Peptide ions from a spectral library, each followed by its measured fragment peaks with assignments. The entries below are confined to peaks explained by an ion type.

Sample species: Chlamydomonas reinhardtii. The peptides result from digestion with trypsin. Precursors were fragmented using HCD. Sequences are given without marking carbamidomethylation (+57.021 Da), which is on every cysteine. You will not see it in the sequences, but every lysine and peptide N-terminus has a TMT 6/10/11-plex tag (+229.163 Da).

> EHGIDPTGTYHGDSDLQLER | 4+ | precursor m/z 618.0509
110.071 ... 84 Imm-H
136.075 ... 21 Imm-Y
143.117 ... 21 internal-GI-CO
171.112 ... 23 internal-GI
175.118 ... 62 y1
185.091 ... 26 internal-DP-CO
199.106 ... 5 internal-PT
213.086 ... 35 internal-DP
230.169 ... 88 cleaved tag
248.638 ... 100 b2(2+)
277.149 ... 47 b3(2+)
301.128 ... 6 internal-YH
331.215 ... 12 a1
333.691 ... 5 b4(2+)
357.175 ... 11 internal-DLQ
359.211 ... 44 b1
391.204 ... 58 b5(2+)
417.243 ... 12 y3
468.274 ... 16 a2
496.270 ... 42 b2
545.301 ... 5 y4
553.291 ... 94 b3
585.278 ... 38 y10(2+)
638.379 ... 5 a4
658.385 ... 47 y5
666.373 ... 14 b4
745.842 ... 12 y13(2+)
781.403 ... 41 b5
796.365 ... 6 y14(2+)
844.889 ... 12 y15(2+)
845.392 ... 16 y15(2+) M+1
860.446 ... 31 y7
975.469 ... 13 y8
1032.491 ... 82 y9
1169.547 ... 38 y10
1332.607 ... 6 y11
Assignment confidence: 0.99